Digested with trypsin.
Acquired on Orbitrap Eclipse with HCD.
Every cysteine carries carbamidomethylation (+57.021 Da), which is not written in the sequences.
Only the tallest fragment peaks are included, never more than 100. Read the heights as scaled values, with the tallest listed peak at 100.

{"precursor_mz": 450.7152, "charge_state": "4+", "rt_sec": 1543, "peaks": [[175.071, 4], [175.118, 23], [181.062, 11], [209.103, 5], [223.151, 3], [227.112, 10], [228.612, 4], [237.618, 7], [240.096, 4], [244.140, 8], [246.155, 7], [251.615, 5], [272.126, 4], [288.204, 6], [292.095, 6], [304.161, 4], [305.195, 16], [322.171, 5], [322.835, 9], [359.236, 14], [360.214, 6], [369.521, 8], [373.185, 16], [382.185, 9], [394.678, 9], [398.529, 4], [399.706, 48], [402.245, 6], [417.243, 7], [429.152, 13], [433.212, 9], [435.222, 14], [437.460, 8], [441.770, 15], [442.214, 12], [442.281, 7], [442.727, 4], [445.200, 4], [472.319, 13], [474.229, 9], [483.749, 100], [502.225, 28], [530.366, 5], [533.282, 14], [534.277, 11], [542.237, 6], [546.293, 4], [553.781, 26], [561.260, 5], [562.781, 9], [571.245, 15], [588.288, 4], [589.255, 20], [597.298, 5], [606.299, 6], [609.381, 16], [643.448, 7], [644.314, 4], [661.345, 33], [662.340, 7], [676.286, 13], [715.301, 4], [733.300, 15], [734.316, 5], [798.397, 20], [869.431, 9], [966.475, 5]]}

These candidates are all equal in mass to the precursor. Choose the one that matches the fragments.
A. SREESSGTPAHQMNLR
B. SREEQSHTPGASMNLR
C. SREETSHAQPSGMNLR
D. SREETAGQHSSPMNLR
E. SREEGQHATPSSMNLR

A, namely SREESSGTPAHQMNLR. Matched b and y ions: 22 for A, 8 for B, 8 for C, 9 for D and 8 for E.

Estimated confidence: firm, 99%
Matched peaks: 175.071 int(SS), 175.118 y1, 209.103 int(AH), 227.112 b2-17, 244.140 b2, 251.615 b4^2, 288.204 y2, 322.835 y8^3, 373.185 b3, 399.706 y6^2, 402.245 y3, 435.222 y7^2, 474.229 a4, 483.749 y8^2, 502.225 b4, 533.282 y4, 534.277 y9^2, 553.781 y10-18^2, 561.260 b11-18^2, 562.781 y10^2, 571.245 b5-18, 589.255 b5, 597.298 y11-18^2, 606.299 y11^2, 644.314 y5-17, 661.345 y5, 676.286 b6, 715.301 b7-18, 733.300 b7, 798.397 y6, 869.431 y7, 966.475 y8